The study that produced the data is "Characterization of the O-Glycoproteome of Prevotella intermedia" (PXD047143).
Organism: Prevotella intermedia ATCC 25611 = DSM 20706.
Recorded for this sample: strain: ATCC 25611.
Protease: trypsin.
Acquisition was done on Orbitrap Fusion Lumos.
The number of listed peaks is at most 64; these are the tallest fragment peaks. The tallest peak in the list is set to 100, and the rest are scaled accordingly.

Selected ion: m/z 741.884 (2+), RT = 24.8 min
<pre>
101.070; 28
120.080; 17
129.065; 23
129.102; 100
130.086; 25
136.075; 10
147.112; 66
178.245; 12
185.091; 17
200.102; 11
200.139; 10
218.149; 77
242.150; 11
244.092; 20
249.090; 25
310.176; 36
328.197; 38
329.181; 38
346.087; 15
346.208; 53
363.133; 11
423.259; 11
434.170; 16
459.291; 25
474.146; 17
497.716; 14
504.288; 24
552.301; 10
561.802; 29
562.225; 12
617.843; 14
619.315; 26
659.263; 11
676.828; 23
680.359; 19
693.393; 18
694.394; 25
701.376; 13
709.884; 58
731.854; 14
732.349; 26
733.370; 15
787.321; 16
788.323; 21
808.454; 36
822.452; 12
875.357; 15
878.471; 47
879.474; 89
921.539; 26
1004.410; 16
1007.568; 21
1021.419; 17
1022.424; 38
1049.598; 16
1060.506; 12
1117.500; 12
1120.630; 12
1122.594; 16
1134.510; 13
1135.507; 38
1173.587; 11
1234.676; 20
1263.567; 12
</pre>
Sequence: M[Oxidation]TNAQIKQELYK
Confidence: 0.99
Other possibilities: none
Modified residues: oxidation on M1
Share of listed intensity explained: 38%
Bond coverage: 10 of 11
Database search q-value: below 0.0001
Peak assignments: 101.070 [immonium Q]; 129.102 [y1-H2O]; 130.086 [y1-NH3]; 136.075 [immonium Y]; 147.112 [y1]; 185.091 [b2-CH4SO]; 249.090 [b2]; 310.176 [y2]; 363.133 [b3]; 423.259 [y3]; 434.170 [b4]; 552.301 [y4]; 562.225 [b5]; 617.843 [y10^2]; 680.359 [y5]; 709.884 [prec-CH4SO^2]; 733.370 [prec-NH3^2]; 808.454 [y6]; 921.539 [y7]; 1049.598 [y8]; 1060.506 [b9]; 1120.630 [y9]; 1173.587 [b10]; 1234.676 [y10]
Probable second peptide in the scan: GADDDKGQSFIQAK (2+, m/z 740.36): 129.065 [b2]; 218.149 [y2]; 244.092 [b3]; 346.208 [y3]; 459.291 [y4]; 474.146 [b5]; 659.263 [b7]; 693.393 [y6]; 787.321 [b8]; 878.471 [y8]; 1021.419 [b10]; 1134.510 [b11]